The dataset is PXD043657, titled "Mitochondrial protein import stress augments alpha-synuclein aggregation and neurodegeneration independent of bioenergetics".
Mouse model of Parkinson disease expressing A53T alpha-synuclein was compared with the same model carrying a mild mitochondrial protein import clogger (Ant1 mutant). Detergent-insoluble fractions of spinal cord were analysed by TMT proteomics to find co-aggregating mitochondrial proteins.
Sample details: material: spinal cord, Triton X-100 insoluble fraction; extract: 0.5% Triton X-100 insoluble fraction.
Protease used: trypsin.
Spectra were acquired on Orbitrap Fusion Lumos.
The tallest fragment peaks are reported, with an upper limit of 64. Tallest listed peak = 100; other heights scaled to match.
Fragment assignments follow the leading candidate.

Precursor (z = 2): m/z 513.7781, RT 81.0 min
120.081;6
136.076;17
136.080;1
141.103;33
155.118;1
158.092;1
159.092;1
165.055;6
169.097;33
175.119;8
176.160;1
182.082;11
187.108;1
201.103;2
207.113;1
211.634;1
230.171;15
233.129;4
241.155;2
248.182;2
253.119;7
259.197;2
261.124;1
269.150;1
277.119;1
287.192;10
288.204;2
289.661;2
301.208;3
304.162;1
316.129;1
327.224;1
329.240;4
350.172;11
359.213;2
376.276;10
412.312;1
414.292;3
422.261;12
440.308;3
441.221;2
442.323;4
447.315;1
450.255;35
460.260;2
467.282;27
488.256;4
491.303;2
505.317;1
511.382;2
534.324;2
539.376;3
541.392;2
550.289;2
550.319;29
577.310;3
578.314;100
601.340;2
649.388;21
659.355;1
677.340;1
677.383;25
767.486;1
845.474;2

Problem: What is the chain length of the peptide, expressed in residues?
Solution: Residues: 7.

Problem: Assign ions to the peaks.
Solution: 136.076 = Imm-Y; 141.103 = internal PA-CO; 169.097 = internal PA; 182.082 = y1; 230.171 = whole tag; 253.119 = y2; 259.197 = a1; 287.192 = b1; 350.172 = y3; 422.261 = a2; 450.255 = b2; 550.319 = a3; 578.314 = b3; 649.388 = a4; 677.383 = b4; 845.474 = b6

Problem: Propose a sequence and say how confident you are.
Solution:
1) (+229.16)-GYQVPAY	99%